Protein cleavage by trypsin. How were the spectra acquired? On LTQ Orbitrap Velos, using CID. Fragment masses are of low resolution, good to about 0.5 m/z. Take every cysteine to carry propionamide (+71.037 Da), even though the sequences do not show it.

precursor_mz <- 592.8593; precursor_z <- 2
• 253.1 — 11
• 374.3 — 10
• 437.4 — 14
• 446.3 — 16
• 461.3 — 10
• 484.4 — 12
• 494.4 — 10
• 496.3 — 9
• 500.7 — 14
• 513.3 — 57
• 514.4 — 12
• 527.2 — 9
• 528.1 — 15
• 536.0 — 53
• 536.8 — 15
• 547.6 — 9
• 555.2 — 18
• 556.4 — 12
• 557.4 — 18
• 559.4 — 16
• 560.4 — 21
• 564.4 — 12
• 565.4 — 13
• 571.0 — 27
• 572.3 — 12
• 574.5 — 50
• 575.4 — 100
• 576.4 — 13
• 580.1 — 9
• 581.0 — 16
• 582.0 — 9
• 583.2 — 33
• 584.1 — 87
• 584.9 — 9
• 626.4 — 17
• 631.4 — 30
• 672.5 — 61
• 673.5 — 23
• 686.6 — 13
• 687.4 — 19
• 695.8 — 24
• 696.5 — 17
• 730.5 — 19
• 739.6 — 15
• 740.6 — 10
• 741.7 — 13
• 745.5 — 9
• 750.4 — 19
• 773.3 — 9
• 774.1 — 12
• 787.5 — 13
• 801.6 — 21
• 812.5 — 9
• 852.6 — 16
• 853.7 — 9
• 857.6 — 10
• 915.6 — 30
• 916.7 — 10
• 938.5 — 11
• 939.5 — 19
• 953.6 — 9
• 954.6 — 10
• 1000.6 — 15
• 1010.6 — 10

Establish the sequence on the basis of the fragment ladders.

Precursor: m/z 592.8593; charge: 2+; neutral mass: 1183.704 Da.

The y ladder begins at 19.018 (water plus a proton) and is read from the C-terminus:
y(n) 446.3: +427.3 = a gap of unknown composition
y(n) 559.4: +113.1 = L/I
y(n) 672.5: +113.1 = L/I
y(n) 787.5: +115.0 = D
y(n) 915.6: +128.1 = K/Q
The last y ion falls 269.1 short of MH+, which corresponds to perhaps L/I + R (order unknown)

b fragments, read from the N-terminus, starting with one proton (1.007):
b(n) 513.3: +512.3 = a gap of unknown composition
b(n) 626.4: +113.1 = L/I
b(n) 852.6: +226.2 = perhaps E + P, or L/I + L/I (order unknown)
b(n) 953.6: +101.0 = T
b(n) 1010.6: +57.0 = G
Delta mass, final b ion to full peptide (MH+ minus water): 156.1 = R

From b 852.6, y 446.3 and the neutral mass: 113.2 = L/I

Sequence with mass gaps: <gap 269.1>(K/Q)DLLLTGR. L stands for leucine or isoleucine, which have the same mass.

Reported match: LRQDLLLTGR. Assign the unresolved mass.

269.1 Da is LR, whose residues add up to 269.185.
Peptide mass: 1183.704 Da (calculated).

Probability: 0.99
Peak annotations:
y4 446.3
y5 559.4
y6 672.5
y7 787.5
y8 915.6
b4 513.3
b5 626.4
b7 852.6
b8 953.6
b9 1010.6
b2-NH3 253.1
b4-NH3 496.3
precursor-H2O²⁺ 584.1
b4 isotope 514.4
y6 isotope 673.5
b7 isotope 853.7
y8 isotope 916.7